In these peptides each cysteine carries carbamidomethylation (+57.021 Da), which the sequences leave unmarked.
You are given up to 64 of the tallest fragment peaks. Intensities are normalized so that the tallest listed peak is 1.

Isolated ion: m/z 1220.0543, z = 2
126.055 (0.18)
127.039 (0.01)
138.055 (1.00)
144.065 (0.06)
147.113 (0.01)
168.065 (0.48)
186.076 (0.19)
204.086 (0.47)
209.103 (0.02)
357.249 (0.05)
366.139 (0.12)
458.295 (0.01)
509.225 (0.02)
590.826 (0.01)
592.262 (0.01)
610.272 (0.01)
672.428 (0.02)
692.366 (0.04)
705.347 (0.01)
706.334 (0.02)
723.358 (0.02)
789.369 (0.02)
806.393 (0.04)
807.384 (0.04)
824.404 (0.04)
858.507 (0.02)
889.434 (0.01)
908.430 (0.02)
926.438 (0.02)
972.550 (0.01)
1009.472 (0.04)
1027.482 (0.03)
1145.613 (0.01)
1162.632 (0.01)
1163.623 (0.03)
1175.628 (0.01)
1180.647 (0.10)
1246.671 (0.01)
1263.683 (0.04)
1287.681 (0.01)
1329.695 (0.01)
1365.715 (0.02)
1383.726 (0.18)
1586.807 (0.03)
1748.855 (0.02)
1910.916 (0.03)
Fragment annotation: 147.113 [y1 +K], 357.249 [y3 +PL], 458.295 [y4 +T], 672.428 [y6 +TL], 858.507 [y7 +W], 972.550 [y8 +N], 209.103 [b2 +HA], 509.225 [b4 +NW], 610.272 [b5 +T], 723.358 [b6 +L], 824.404 [b7 +T], 592.262 [b5-H2O], 705.347 [b6-H2O], 706.334 [b6-NH3], 806.393 [b7-H2O], 807.384 [b7-NH3], 138.055 [HexNAc fragment oxonium], 144.065 [HexNAc fragment oxonium], 168.065 [HexNAc-2H2O oxonium], 186.076 [HexNAc-H2O oxonium], 204.086 [HexNAc oxonium], 366.139 [HexHexNAc oxonium], 590.826 [Y0 2+], 692.366 [Y1 2+], 1180.647 [Y0], 1383.726 [Y1], 1586.807 [Y2], 1748.855 [Y3], 1910.916 [Y4]
Likeliest peptide: HAN(HexNAc3Hex4)WTLTPLK with an M+1 precursor - 0.90
Modifications: an N-glycan of composition HexNAc3Hex4 on N3; Theoretical neutral mass: 2437.0895 Da

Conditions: The proteins were cleaved with trypsin. Instrument: Q Exactive.